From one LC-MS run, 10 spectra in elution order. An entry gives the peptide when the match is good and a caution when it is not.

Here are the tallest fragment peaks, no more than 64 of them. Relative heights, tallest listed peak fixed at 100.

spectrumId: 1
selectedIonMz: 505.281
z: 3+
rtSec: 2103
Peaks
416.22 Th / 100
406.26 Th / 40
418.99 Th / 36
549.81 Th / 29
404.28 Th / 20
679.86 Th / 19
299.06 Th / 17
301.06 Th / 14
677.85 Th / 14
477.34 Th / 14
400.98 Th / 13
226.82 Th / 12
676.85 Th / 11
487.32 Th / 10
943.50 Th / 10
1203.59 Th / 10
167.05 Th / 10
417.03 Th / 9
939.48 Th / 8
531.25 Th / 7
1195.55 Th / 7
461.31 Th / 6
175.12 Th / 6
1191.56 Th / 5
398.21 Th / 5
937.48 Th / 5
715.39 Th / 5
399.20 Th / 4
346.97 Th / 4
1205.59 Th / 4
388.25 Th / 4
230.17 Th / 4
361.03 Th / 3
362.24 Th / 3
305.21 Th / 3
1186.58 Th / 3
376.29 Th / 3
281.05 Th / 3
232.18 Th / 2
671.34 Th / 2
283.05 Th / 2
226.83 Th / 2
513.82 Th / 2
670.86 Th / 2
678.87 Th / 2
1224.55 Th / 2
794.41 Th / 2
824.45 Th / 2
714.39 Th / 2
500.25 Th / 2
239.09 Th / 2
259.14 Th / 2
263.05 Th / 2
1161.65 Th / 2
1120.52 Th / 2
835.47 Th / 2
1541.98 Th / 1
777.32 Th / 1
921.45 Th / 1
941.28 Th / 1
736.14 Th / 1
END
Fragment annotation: 175.12 -> y1 +R; 416.22 -> y4 +PSG; 531.25 -> y5 +D; 777.32 -> y7 +MD; 549.81 -> b4 2+; 398.21 -> y4-H2O; 399.20 -> y4-NH3; 305.21 -> intact tag
Sequence: [TMTpro]-K[TMTpro]MDDPSGR
Estimated probability: 75%
Other possibilities: none found

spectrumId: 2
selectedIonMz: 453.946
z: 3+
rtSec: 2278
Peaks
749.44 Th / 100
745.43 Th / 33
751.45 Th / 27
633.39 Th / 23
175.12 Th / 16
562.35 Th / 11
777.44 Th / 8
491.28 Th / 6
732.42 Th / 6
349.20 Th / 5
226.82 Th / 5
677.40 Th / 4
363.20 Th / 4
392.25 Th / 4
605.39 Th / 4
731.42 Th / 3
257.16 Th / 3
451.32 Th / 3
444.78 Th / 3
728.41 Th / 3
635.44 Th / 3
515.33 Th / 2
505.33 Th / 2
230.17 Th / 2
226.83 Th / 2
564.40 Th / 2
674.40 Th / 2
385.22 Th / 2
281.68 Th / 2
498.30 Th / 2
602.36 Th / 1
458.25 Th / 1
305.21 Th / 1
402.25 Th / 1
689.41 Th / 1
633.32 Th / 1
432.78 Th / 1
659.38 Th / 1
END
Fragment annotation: 451.32 -> y1 +K[TMTpro]; 564.40 -> y2 +I; 635.44 -> y3 +A; 491.28 -> b2 +[TMTpro]-EG; 363.20 -> b4 2+ +PH; 305.21 -> intact tag
Sequence: [TMTpro]-EGPHAIK[TMTpro]
Estimated probability: 65%
Other possibilities: none found

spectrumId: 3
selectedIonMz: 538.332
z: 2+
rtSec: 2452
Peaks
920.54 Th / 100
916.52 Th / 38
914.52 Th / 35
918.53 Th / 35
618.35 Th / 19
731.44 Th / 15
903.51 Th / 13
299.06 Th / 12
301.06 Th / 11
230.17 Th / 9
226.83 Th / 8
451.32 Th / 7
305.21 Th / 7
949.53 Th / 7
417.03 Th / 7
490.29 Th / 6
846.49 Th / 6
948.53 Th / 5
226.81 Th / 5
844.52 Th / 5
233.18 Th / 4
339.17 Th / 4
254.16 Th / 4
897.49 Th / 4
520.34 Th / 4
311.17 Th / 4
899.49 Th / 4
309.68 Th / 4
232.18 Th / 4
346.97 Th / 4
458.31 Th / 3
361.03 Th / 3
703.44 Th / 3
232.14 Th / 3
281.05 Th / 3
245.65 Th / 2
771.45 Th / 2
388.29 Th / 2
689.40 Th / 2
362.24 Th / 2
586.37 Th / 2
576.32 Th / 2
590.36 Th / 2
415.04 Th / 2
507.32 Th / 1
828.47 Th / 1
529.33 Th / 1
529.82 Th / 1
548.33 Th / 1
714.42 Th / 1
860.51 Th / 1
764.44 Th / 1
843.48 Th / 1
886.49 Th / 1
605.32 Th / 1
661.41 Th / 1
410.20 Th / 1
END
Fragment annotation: 232.14 -> y2 +GR; 458.31 -> y4 +LI; 586.37 -> y5 +Q; 362.24 -> b1 +[TMTpro]-G; 490.29 -> b2 +Q; 618.35 -> b3 +Q; 731.44 -> b4 +L; 844.52 -> b5 +I; 590.36 -> a3; 703.44 -> a4; 529.33 -> prec-H2O 2+; 529.82 -> prec-NH3 2+; 305.21 -> intact tag
Sequence: [TMTpro]-GQQLIGR
Estimated probability: 75%
Other possibilities: none found

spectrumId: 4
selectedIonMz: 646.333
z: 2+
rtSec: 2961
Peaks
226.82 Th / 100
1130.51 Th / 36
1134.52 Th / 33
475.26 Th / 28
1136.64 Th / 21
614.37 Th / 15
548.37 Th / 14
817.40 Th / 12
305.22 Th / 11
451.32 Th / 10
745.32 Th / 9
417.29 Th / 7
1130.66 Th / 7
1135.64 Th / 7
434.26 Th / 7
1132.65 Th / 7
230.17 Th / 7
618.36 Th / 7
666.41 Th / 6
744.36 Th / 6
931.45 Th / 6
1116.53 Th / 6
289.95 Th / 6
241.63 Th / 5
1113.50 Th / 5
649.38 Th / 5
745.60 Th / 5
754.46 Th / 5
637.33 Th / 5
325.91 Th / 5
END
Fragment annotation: 475.26 -> y4; 434.26 -> b1 +[TMTpro]-E; 817.40 -> b4 +GYY; 931.45 -> b5 +N; 637.33 -> prec-H2O 2+; 305.22 -> intact tag
Sequence: [TMTpro]-EGYYNSVR
Estimated probability: 55%
Other possibilities: none found

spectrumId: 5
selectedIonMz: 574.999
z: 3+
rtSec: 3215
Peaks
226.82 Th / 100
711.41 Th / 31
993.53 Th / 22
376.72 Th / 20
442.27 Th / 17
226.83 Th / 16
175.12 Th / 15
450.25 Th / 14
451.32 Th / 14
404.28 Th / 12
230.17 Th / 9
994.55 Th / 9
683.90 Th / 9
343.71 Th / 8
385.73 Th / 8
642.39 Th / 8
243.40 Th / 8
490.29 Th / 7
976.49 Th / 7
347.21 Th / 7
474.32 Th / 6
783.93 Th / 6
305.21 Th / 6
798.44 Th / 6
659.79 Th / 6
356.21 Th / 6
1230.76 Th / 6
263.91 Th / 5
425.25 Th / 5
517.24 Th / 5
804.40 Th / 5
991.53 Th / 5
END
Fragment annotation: 175.12 -> y1 +R; 711.41 -> y7; 356.21 -> y7 2+; 442.27 -> b1 +[TMTpro]-H; 642.39 -> b3 +LS; 385.73 -> b4 2+ +Q; 450.25 -> b5 2+ +E; 425.25 -> y4-NH3; 347.21 -> y7-H2O 2+; 376.72 -> b4-H2O 2+; 305.21 -> intact tag
Sequence: [TMTpro]-HLSQEIPATPGIR
Estimated probability: 90%
Other possibilities: none found
Theoretical neutral mass: 1721.9749 Da
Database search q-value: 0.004

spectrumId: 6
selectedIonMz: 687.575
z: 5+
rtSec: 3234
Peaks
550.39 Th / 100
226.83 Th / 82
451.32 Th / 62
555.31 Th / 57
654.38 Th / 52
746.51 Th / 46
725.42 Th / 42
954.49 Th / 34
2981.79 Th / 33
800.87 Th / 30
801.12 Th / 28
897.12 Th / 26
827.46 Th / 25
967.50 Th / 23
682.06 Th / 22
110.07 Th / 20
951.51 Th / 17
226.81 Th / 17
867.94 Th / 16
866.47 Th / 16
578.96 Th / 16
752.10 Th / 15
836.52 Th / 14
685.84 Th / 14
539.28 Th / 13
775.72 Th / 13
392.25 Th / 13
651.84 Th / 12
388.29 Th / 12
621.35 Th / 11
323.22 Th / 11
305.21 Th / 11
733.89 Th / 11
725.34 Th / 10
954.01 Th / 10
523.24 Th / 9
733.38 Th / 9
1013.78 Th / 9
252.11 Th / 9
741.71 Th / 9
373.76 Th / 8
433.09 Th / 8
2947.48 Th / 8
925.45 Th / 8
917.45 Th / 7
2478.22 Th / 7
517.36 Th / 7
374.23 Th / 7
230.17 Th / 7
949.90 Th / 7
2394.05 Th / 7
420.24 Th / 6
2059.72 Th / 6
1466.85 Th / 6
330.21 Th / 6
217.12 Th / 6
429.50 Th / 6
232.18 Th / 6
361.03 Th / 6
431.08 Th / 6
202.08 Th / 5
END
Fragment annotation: 451.32 -> y1 +K[TMTpro]; 550.39 -> y2 +V; 746.51 -> y4 +PV; 373.76 -> y4 2+; 752.10 -> y15 3+; 827.46 -> y17 3+ +PE; 392.25 -> b1 +[TMTpro]-S; 555.31 -> b2 +Y; 654.38 -> b3 +V; 725.42 -> b4 +A; 954.49 -> b6 +ND; 741.71 -> b15 3+; 252.11 -> int. HN; 110.07 -> imm H; 305.21 -> intact tag
Sequence: [TMTpro]-SYVANDPEK[TMTpro]ASDEAHTIHNPVVK[TMTpro]
Estimated probability: 90%
Other possibilities: none found
Theoretical neutral mass: 3432.8459 Da
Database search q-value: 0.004

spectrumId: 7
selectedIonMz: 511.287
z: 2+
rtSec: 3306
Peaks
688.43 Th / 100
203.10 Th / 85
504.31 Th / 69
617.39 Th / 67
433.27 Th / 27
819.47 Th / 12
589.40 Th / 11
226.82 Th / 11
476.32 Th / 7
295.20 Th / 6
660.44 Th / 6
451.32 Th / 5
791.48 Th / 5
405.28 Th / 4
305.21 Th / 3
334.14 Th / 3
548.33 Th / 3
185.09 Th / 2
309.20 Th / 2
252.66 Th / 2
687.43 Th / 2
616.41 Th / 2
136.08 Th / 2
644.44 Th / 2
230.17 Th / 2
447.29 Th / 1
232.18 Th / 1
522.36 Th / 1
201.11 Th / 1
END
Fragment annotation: 203.10 -> y2 +PS; 334.14 -> y3 +M; 433.27 -> b1 +[TMTpro]-Q; 504.31 -> b2 +A; 617.39 -> b3 +I; 688.43 -> b4 +A; 819.47 -> b5 +M; 185.09 -> y2-H2O; 405.28 -> a1; 476.32 -> a2; 589.40 -> a3; 660.44 -> a4; 791.48 -> a5; 305.21 -> intact tag
Sequence: [TMTpro]-QAIAMPS
Estimated probability: 75%
Other possibilities: none found

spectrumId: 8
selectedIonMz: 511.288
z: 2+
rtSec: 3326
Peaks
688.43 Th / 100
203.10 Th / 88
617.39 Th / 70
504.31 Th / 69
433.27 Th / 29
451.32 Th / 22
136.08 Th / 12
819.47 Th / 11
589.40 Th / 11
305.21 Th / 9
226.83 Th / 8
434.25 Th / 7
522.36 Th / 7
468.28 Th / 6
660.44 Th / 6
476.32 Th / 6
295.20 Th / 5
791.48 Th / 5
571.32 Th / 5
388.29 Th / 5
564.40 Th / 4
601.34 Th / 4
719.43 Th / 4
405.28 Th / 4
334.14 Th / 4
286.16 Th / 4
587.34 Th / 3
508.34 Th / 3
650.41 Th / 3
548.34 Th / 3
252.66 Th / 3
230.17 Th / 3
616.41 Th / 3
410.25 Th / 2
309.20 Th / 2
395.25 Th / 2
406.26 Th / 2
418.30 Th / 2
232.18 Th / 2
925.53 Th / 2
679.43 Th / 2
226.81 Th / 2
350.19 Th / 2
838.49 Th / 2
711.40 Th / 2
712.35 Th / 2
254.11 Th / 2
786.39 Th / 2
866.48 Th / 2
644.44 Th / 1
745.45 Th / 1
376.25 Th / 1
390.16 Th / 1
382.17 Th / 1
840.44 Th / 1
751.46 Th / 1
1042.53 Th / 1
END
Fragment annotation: 203.10 -> y2 +PS; 334.14 -> y3 +M; 433.27 -> b1 +[TMTpro]-Q; 504.31 -> b2 +A; 617.39 -> b3 +I; 688.43 -> b4 +A; 819.47 -> b5 +M; 405.28 -> a1; 476.32 -> a2; 589.40 -> a3; 660.44 -> a4; 791.48 -> a5; 305.21 -> intact tag
Sequence: [TMTpro]-QAIAMPS
Estimated probability: 50%
Other possibilities: none found

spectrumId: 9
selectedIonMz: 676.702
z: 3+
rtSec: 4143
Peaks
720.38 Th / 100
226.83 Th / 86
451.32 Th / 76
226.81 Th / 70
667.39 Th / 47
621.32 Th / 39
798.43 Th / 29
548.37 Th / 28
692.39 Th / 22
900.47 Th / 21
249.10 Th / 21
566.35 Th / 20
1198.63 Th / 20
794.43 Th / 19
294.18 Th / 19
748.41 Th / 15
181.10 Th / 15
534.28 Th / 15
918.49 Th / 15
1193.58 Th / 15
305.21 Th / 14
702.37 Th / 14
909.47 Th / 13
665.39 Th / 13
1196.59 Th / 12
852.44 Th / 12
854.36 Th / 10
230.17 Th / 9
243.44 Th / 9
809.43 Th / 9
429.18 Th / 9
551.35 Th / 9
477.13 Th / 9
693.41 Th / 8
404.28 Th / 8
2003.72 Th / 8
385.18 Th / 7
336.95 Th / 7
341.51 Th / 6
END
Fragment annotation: 451.32 -> y1 +K[TMTpro]; 566.35 -> y2 +D; 667.39 -> y3 +T; 798.43 -> y4 +M; 534.28 -> b2 +[TMTpro]-ND; 621.32 -> b3 +S; 720.38 -> b4 +V; 918.49 -> b6 +PT; 909.47 -> y5-NH3; 702.37 -> b4-H2O; 900.47 -> b6-H2O; 692.39 -> a4; 305.21 -> intact tag
Sequence: [TMTpro]-NDSVPTLAQMTDK[TMTpro]
Estimated probability: 99%
Other possibilities: none found
Theoretical neutral mass: 2027.0854 Da
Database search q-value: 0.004

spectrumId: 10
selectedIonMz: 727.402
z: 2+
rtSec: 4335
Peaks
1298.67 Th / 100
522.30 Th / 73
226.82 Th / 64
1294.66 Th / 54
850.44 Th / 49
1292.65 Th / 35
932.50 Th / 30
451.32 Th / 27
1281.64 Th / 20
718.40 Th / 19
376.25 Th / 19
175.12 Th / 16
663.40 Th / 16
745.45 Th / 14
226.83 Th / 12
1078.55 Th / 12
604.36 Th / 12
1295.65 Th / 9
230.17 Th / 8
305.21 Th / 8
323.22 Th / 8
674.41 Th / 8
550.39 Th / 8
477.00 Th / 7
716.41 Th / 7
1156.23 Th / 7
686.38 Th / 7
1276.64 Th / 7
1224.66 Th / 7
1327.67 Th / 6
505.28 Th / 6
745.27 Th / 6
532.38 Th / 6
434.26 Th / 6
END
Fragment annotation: 175.12 -> y1 +R; 522.30 -> y4 +FSL; 850.44 -> y7 +NVD; 1078.55 -> y9 +LD; 376.25 -> b1 +[TMTpro]-A; 604.36 -> b3 +LD; 718.40 -> b4 +N; 932.50 -> b6 +VD; 505.28 -> y4-NH3; 305.21 -> intact tag
Sequence: [TMTpro]-ALDNVDFSLR
Estimated probability: 80%
Other possibilities: none found

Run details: The digesting enzyme was trypsin. Instrument for these spectra: Orbitrap Fusion Lumos.